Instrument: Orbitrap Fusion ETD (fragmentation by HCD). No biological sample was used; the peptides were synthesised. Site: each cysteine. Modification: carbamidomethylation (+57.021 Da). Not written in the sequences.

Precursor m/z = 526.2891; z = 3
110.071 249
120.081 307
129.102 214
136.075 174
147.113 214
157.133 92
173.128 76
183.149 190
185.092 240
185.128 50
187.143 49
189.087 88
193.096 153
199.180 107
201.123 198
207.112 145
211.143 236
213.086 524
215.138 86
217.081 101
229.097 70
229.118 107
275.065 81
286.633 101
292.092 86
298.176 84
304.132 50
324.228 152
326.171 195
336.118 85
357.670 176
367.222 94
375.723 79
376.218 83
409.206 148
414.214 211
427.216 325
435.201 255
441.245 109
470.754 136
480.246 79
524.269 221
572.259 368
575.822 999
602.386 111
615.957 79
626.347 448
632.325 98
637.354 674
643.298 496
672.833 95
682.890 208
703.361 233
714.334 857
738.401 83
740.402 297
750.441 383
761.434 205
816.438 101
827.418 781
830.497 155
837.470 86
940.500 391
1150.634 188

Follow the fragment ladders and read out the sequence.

Charge 3+ and m/z 526.2891 put the neutral mass of the precursor at 1575.845 Da.

Beginning at water plus a proton (19.018), read the y ions from the C-terminus:
y1 147.113: +128.095 = K
y3 435.201: +288.088 = tentatively C(+57.02) + Q, order unknown
y4 572.259: +137.058 = H
y5 643.298: +71.039 = A
y6 714.334: +71.036 = A
y7 827.418: +113.084 = L/I
y8 940.500: +113.082 = L/I
y10 1150.634: +210.134 = tentatively L/I + P, order unknown
MH+ minus the last y ion: 426.22 = a gap, left open

b ions read from the N-terminal end; the starting point is a proton (1.007):
b2 213.086: +212.079 = tentatively D + P, order unknown
b3 326.171: +113.085 = L/I
b4 427.216: +101.045 = T
b5 524.269: +97.053 = P
b6 637.354: +113.085 = L/I
b7 750.441: +113.087 = L/I

These singly charged ions give only part of the sequence: [212.079 Da]LTPLLLAAH[288.088 Da]K. Any L could be I.

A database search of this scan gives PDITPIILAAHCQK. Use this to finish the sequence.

- PD: calculated 212.080, observed 212.079
- C[Carbamidomethyl]Q: calculated 288.089, observed 288.088
Its calculated mass is 1575.844 Da, and the precursor gives 1575.845.

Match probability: 99%
Fragment assignments:
147.113 y1
435.201 y3
572.259 y4
286.633 y4(2+)
643.298 y5
714.334 y6
357.670 y6(2+)
827.418 y7
414.214 y7(2+)
940.500 y8
470.754 y8(2+)
1150.634 y10
575.822 y10(2+)
626.347 y11(2+)
682.890 y12(2+)
740.402 y13(2+)
213.086 b2
326.171 b3
427.216 b4
524.269 b5
637.354 b6
750.441 b7
129.102 y1-H2O
409.206 b4-H2O
185.092 a2
298.176 a3
157.133 LA-CO internal
183.149 PI-CO internal
185.128 LA internal
187.143 IT-CO internal
201.123 DI-CO internal
211.143 PI internal
215.138 IT internal
229.118 DI internal
324.228 PII internal
110.071 H immonium